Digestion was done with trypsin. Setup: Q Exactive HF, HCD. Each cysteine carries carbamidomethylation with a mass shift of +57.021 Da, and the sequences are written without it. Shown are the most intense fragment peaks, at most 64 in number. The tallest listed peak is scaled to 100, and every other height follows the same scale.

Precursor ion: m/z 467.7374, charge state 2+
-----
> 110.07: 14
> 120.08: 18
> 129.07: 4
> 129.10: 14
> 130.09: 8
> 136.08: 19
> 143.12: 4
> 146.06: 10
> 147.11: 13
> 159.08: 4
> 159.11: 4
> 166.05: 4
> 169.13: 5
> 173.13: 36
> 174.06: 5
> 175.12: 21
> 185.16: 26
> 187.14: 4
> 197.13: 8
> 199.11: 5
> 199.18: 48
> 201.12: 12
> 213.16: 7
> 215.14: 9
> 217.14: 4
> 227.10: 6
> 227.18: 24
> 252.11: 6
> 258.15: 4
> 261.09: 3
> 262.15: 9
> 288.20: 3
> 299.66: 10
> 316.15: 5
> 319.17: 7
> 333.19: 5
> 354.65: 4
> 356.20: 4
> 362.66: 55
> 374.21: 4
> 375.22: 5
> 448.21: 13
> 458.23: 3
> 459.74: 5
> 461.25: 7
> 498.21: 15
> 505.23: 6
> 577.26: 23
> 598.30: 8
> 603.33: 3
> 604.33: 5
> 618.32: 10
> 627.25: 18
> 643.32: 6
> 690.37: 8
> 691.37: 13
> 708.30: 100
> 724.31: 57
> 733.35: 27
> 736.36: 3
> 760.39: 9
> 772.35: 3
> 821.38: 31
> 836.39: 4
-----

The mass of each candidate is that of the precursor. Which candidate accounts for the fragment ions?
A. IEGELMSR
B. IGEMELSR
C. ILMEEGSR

C

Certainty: 99%
Labelled peaks: 175.12 (y1) | 199.18 (a2) | 227.18 (b2) | 262.15 (y2) | 319.17 (y3) | 354.65 (y6++) | 448.21 (y4) | 577.26 (y5) | 708.30 (y6) | 821.38 (y7)